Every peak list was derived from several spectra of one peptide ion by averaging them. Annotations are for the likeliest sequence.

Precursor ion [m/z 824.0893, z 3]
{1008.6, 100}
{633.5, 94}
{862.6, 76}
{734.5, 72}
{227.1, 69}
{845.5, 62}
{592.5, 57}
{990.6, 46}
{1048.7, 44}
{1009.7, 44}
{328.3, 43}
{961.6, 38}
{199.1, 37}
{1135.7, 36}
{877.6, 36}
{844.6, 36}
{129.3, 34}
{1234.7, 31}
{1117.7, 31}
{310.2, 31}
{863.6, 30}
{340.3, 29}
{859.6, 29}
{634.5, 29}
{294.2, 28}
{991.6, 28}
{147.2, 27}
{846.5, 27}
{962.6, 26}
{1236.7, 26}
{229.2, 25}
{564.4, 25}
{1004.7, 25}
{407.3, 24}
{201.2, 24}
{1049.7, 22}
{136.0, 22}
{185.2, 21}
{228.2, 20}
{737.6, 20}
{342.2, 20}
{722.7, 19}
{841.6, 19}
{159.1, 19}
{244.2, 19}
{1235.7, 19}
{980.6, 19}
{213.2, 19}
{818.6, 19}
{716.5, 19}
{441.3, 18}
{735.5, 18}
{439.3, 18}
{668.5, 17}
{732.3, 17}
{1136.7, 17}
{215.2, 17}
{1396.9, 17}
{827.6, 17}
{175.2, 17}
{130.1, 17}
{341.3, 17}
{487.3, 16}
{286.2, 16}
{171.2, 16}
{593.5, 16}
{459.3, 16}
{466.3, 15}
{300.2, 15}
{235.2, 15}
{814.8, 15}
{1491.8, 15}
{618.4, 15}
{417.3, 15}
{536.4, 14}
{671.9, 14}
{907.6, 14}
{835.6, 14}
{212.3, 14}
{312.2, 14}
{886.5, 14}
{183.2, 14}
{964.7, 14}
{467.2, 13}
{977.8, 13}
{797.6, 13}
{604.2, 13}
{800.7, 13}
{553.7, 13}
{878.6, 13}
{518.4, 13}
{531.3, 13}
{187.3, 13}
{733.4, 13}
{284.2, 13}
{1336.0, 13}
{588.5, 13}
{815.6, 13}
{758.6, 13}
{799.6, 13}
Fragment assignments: 147.2 [y1] | 294.2 [y2] | 407.3 [y3] | 536.4 [y4] | 633.5 [y5] | 734.5 [y6] | 862.6 [y7] | 961.6 [y8] | 1048.7 [y9] | 1135.7 [y10] | 1236.7 [y11] | 732.3 [y13^2] | 797.6 [y14^2] | 229.2 [b2] | 342.2 [b3] | 592.5 [b5] | 877.6 [b8] | 1234.7 [b11] | 668.5 [b12^2] | 129.3 [y1-H2O] | 518.4 [y4-H2O] | 716.5 [y6-H2O] | 844.6 [y7-H2O] | 845.5 [y7-NH3] | 1117.7 [y10-H2O] | 859.6 [b8-H2O] | 990.6 [b9-H2O] | 1491.8 [b14-H2O] | 201.2 [a2] | 564.4 [a5] | 980.6 [a9] | 1008.6 [b9 or y18^2] | 593.5 [b5+i] | 634.5 [y5+i] | 735.5 [y6+i] | 846.5 [y7-NH3+i] | 863.6 [y7+i] | 878.6 [b8+i] | 962.6 [y8+i] | 991.6 [b9-H2O+i] | 1049.7 [y9+i] | 1136.7 [y10+i] | 1235.7 [b11+i]
Leading candidate: IDLLHPSTMPETSSVQTPELFK (confident)
Modifications: none
Molecular formula: C110H176N26O36S
Calculated monoisotopic mass: 2469.2461 Da
Share of listed intensity explained: 57%
Bond coverage: 16 of 21

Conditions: The specimen is from Zea mays. Ion dissociation was performed by HCD. Expect fragment mass errors of up to 0.5 m/z.